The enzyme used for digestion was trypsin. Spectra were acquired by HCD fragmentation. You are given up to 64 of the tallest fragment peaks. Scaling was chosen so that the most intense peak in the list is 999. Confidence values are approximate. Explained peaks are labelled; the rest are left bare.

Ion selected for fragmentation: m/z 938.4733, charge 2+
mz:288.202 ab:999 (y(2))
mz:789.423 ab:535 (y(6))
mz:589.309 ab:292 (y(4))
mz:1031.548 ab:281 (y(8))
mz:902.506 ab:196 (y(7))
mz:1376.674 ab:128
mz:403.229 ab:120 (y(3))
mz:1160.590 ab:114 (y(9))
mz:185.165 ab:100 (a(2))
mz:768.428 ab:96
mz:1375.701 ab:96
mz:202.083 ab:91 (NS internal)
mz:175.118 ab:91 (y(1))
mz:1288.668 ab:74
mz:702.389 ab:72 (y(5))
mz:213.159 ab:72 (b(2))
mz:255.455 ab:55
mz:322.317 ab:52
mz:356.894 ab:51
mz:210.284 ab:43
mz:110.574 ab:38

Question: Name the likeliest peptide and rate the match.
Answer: VLNSSSQEEISIWDIR
Estimated confidence: confident